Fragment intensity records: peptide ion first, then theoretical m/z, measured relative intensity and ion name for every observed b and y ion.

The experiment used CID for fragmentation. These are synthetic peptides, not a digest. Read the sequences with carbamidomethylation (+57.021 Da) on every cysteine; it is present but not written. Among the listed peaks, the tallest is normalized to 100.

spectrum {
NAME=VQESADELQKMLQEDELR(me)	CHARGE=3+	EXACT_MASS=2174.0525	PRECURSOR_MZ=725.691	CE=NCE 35
#m/z	Intensität %	Zuordnung
228.134	4	b2
302.219	2	y2
357.177	3	b3
402.198	2	y6(2+)
431.261	2	y3
515.246	1	b5
546.288	5	y4
564.780	3	b10(2+)
588.308	4	y9(2+)
630.273	5	b6
652.337	3	y10(2+)
675.331	9	y5
686.842	8	b12(2+)
708.879	3	y11(2+)
750.872	3	b13(2+)
759.316	1	b7
773.401	4	y12(2+)
803.389	14	y6
815.393	3	b14(2+)
830.914	9	y13(2+)
866.433	7	y14(2+)
872.400	2	b8
909.949	27	y15(2+)
916.473	5	y7
937.428	2	b16(2+)
974.470	100	y16(2+)
1000.458	2	b9
1038.499	2	y17(2+)
1047.514	2	y8
1128.553	1	b10
1259.594	1	b11
1372.678	1	b12
}

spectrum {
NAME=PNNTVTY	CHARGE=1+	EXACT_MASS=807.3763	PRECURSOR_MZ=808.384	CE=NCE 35
#m/z	Intensität %	Zuordnung
326.146	46	b3
382.197	4	y3
427.194	35	b4
483.245	1	y4
526.262	100	b5
597.288	3	y5
627.310	47	b6
711.331	1	y6
}

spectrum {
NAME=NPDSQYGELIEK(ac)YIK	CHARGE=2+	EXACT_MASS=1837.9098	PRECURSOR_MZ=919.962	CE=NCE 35
#m/z	Intensität %	Zuordnung
260.197	2	y2
327.130	6	b3
414.162	15	b4
423.260	26	y3
539.313	1	y8(2+)
542.221	22	b5
593.366	41	y4
649.356	3	y10(2+)
705.284	60	b6
708.836	3	b12(2+)
713.385	4	y11(2+)
722.408	92	y5
756.901	12	y12(2+)
762.305	7	b7
790.367	8	b13(2+)
814.414	8	y13(2+)
835.492	51	y6
846.909	6	b14(2+)
862.941	7	y14(2+)
891.348	27	b8
948.576	41	y7
1004.432	26	b9
1077.619	16	y8
1117.516	28	b10
1134.641	100	y9
1246.559	8	b11
1297.704	48	y10
1416.664	7	b12
1425.762	8	y11
1512.794	16	y12
1579.728	3	b13
1627.821	1	y13
1692.812	3	b14
}

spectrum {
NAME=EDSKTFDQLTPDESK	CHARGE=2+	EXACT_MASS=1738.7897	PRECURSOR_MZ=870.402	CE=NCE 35
#m/z	Intensität %	Zuordnung
363.187	7	y3
460.204	1	b4
478.214	3	y4
561.251	4	b5
575.267	76	y5
676.315	36	y6
704.851	7	y12(2+)
708.320	4	b6
748.367	100	y13(2+)
789.399	13	y7
797.349	1	b14(2+)
805.881	21	y14(2+)
823.347	39	b7
917.457	44	y8
951.405	3	b8
1032.484	17	y9
1064.490	11	b9
1165.537	27	b10
1179.553	20	y10
1262.590	7	b11
1280.600	30	y11
1377.617	9	b12
1506.659	9	b13
1593.692	3	b14
}

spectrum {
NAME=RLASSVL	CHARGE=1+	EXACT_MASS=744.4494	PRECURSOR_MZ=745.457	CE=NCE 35
#m/z	Intensität %	Zuordnung
270.192	16	b2
341.230	19	b3
428.262	8	b4
476.271	2	y5
515.294	54	b5
589.356	4	y6
614.362	100	b6
}

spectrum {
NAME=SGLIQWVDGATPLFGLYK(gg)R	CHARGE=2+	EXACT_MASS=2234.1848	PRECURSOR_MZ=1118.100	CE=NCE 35
#m/z	Intensität %	Zuordnung
371.229	3	b4
417.257	5	y2
499.287	7	b5
580.320	17	y3
640.362	6	y10(2+)
668.872	3	y11(2+)
685.367	14	b6
693.404	5	y4
726.386	1	y12(2+)
750.426	47	y5
775.920	1	y13(2+)
784.435	21	b7
868.960	5	y14(2+)
897.494	31	y6
899.462	22	b8
932.989	7	y15(2+)
956.484	4	b9
989.531	8	y16(2+)
1010.578	9	y7
1027.521	18	b10
1046.073	1	y17(2+)
1074.584	2	y18(2+)
1107.631	100	y8
1128.568	7	b11
1208.679	76	y9
1279.716	13	y10
1336.737	75	y11
1338.705	12	b13
1451.764	69	y12
1485.774	6	b14
1542.795	1	b15
1550.833	35	y13
1655.879	3	b16
1736.912	23	y14
1818.943	2	b17
1864.970	4	y15
}

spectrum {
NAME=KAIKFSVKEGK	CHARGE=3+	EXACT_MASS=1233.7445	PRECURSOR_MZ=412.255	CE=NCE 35
#m/z	Intensität %	Zuordnung
204.134	16	y2
294.697	2	b5(2+)
313.223	2	b3
324.190	3	y6(2+)
397.724	8	y7(2+)
441.318	3	b4
451.795	2	b8(2+)
461.272	8	y4
516.316	25	b9(2+)
518.313	19	y9(2+)
544.827	12	b10(2+)
553.832	100	y10(2+)
560.340	2	y5
647.372	3	y6
794.441	5	y7
}

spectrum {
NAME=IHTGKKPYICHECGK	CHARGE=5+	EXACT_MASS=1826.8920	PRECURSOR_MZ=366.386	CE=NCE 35
#m/z	Intensität %	Zuordnung
204.134	21	y2
251.150	21	b2
309.180	7	b8(3+)
315.637	7	y5(2+)
346.875	21	b9(3+)
352.198	7	b3
388.504	86	y9(3+)
395.652	100	y6(2+)
400.218	36	b10(3+)
431.202	50	y10(3+)
445.905	64	b11(3+)
452.194	29	y7(2+)
488.919	14	b12(3+)
493.208	64	y4
526.590	29	y13(3+)
533.726	7	y8(2+)
582.252	43	y9(2+)
}

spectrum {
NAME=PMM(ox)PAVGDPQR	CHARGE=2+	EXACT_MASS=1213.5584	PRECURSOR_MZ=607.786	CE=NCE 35
#m/z	Intensität %	Zuordnung
175.119	2	y1
229.101	10	b2
376.136	50	b3
400.230	77	y3
420.222	1	y8(2+)
493.740	26	y9(2+)
515.257	4	y4
544.226	8	b5
559.260	4	y10(2+)
572.279	26	y5
643.294	18	b6
671.347	8	y6
700.316	2	b7
742.384	4	y7
815.343	53	b8
839.437	100	y8
986.472	13	y9
1040.454	3	b10
1117.513	1	y10
}

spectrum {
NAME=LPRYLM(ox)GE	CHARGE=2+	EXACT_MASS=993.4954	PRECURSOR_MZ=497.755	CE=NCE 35
#m/z	Intensität %	Zuordnung
148.060	7	y1
205.082	51	y2
211.144	14	b2
265.658	5	b4(2+)
322.200	5	b5(2+)
352.117	44	y3
367.245	40	b3
392.687	5	y6(2+)
395.718	100	b6(2+)
424.228	42	b7(2+)
441.213	88	y7(2+)
465.201	16	y4
530.309	14	b4
628.265	19	y5
643.393	53	b5
784.366	23	y6
790.428	98	b6
847.449	14	b7
881.419	28	y7
}

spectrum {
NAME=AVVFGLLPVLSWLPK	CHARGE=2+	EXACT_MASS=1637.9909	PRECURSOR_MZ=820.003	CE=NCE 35
#m/z	Intensität %	Zuordnung
244.166	3	y2
357.250	4	y3
417.250	2	b4
470.287	4	y8(2+)
474.271	2	b5
543.329	4	y4
587.355	16	b6
630.361	9	y5
685.416	15	y12(2+)
700.439	57	b7
734.950	7	y13(2+)
743.445	3	y6
797.492	3	b8
842.513	1	y7
896.560	3	b9
939.566	100	y8
1009.644	7	b10
1052.650	25	y9
1096.677	4	b11
1165.734	6	y10
1222.756	11	y11
1282.756	3	b12
1369.824	4	y12
1395.840	15	b13
}